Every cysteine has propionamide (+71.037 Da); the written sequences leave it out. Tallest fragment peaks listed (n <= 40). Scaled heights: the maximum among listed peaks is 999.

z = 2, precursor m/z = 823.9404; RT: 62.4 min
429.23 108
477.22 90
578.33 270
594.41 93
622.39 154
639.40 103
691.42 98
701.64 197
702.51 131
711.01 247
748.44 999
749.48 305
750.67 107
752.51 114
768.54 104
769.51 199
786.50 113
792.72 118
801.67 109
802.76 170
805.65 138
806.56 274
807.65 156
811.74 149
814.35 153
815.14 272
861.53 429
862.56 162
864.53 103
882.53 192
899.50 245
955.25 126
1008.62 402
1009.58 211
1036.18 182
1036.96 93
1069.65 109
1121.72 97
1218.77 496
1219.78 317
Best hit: LSNNPIFIGITGTN[Deamidated]GK (prob. 0.90)
Mass error: -0.8 ppm; Bonds covered: 8 of 15; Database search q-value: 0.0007; Protein match: UDP-N-acetylmuramoylalanine--D-glutamate ligase (murD, Q182Y7); Protein's organism: Clostridioides difficile; Observed mass: 1645.866 Da; Residues whose order the peaks leave open: L1-N4, G12-K16
Peak identities:
y5	477.22
y6	578.33
y7	691.42
y8	748.44
y9	861.53
y10	1008.62
y11	1121.72
y12	1218.77
b4	429.23
b6	639.40
b7	786.50
b8	899.50
b10	1069.65
b6-NH3	622.39
b7-H2O	768.54
b7-NH3	769.51
b8-NH3	882.53
precursor-H2O++	815.14
y8 M+1	749.48
y9 M+1	862.56
y10 M+1	1009.58
y12 M+1	1219.78

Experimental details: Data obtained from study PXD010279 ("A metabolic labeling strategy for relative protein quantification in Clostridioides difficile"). The sample was obtained from Clostridioides difficile 630. Cytosolic protein from sonicated cells, 14N sample mixed 1:1 with 15N heavy standard, SDS-PAGE with 10 gel slices, in-gel trypsin digestion, iRT peptides; nanoLC C18 80 min gradient, LTQ Orbitrap Velos Pro, top-20 DDA. The sample: strain: 630Δerm; material: cells; extract: cytosolic protein fraction; medium: brain heart infusion (BHI) complex medium; time: late exponential phase; internal standard: 15N-labelled cells grown on 15N-CDCM. Protease for the digest: trypsin. Measured on LTQ Orbitrap Velos (CID). Low-resolution MS/MS; allow 0.5 m/z on fragment masses.